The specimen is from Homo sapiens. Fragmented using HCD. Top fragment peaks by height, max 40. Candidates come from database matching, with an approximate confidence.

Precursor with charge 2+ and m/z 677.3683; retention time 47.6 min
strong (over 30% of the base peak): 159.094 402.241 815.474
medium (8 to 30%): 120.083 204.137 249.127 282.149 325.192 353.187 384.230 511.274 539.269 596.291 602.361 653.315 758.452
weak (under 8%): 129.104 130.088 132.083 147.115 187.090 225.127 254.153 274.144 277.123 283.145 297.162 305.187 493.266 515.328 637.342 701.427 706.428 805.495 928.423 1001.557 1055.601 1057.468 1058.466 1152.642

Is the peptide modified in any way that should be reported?
Yes, the peptide carries cyclisation to pyroglutamate on the N-terminus.

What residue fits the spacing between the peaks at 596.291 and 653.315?
Spacing 57.024 -> glycine (G), residue mass 57.021.

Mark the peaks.
y1-H2O	129.104
y1-NH3	130.088
y1	147.115
Imm-W	159.094
y2	204.137
b2	225.127
a3	254.153
b3	282.149
y3	305.187
a4	325.192
b4	353.187
y4-H2O	384.230
y4	402.241
a5	511.274
y5	515.328
b5	539.269
b6	596.291
y6	602.361
b7	653.315
y7	701.427
y8	758.452
y9	815.474
y10	1001.557

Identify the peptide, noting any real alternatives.
[-17.0265]-QLGAWGGVSIPTGK, 0.99

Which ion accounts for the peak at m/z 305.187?
m/z 305.187 is due to y3, that is, the last 3 residues (TGK), charge 1+.

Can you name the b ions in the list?
b2, b3, b4, b5, b6 and b7.